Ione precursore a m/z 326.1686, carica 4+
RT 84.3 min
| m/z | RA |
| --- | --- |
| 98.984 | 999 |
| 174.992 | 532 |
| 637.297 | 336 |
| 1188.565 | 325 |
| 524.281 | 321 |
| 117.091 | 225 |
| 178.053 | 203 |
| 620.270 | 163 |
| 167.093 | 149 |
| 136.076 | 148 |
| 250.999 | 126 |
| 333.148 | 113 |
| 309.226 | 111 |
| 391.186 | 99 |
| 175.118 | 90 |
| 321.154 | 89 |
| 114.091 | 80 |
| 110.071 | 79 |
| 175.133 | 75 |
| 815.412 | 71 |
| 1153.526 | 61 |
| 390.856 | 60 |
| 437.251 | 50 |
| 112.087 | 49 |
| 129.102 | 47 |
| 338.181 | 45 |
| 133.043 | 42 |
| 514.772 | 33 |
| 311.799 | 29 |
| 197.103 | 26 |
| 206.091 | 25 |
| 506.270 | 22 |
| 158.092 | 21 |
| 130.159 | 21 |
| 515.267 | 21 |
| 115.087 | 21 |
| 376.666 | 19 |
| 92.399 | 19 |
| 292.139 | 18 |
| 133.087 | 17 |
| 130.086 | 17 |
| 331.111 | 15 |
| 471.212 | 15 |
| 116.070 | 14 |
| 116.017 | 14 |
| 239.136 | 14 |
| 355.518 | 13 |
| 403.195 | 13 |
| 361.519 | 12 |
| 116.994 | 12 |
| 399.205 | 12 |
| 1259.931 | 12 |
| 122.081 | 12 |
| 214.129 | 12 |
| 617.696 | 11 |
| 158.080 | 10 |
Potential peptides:
1. IC(cam)GRPH(cam)SVYR (moderate)
Marked peaks:
y1: 175.118
y2: 338.181
y3: 437.251
y4: 524.281
y6: 815.412
y8^2+: 514.772
y9: 1188.565
y1-NH3: 158.092
y2-NH3: 321.154
y4-H2O: 506.270
y6-H2O^2+: 399.205
int C(cam)GRP: 471.212
immonium H: 110.071
immonium R-NH3: 112.087
immonium C(cam): 133.043
immonium Y: 136.076

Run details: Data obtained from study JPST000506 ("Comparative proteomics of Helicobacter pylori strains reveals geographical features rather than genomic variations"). Sample details: organism: Helicobacter pylori. Digestion was done with trypsin.